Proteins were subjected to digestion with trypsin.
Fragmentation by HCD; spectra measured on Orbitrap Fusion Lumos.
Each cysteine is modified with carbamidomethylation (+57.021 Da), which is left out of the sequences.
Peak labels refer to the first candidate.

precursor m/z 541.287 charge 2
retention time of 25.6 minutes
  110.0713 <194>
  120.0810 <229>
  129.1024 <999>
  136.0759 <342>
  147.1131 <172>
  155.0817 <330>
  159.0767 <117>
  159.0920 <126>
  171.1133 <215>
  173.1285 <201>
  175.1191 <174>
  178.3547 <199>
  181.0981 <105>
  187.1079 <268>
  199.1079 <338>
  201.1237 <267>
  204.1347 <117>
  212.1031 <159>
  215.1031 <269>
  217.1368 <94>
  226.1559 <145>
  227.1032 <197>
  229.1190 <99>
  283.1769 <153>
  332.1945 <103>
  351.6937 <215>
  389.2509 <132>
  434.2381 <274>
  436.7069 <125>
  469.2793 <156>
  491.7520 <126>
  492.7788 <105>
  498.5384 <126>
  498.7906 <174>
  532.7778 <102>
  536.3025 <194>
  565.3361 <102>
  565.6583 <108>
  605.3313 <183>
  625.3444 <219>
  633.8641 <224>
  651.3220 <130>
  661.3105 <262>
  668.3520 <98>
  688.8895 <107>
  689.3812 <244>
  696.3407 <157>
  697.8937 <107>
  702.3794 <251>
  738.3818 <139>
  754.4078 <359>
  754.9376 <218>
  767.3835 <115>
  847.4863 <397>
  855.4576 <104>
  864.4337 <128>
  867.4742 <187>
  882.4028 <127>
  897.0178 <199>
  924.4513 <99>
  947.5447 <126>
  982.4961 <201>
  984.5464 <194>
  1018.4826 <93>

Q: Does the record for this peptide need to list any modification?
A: Negative.

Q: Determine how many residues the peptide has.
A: It has 10 residues.

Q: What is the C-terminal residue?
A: Alanine (A)

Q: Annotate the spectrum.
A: 332.1945 = y3 +NKA; 625.3444 = y6 +GHV; 867.4742 = y8 +IE; 434.2381 = y8^2; 982.4961 = y9 +D; 491.7520 = y9^2; 215.1031 = b2 +VD; 651.3220 = b6; 864.4337 = b8 +VN; 201.1237 = y2-17; 187.1079 = a2; 532.7778 = prec-17^2; 110.0713 = Imm-H

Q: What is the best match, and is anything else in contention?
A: VDIEGHVNKA
Conf.: 0.99
Also possible: -

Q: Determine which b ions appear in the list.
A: b2, b6 and b8.

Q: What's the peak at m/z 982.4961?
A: The peak at m/z 982.4961 is y9: the last 9 residues (DIEGHVNKA), charge 1+.

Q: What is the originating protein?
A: AT4G23670 protein (At4g23670, Q9SUR0), residues 142 to 151; it is shared, with other genes numbering 1.

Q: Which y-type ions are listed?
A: y3, y6, y8 and y9.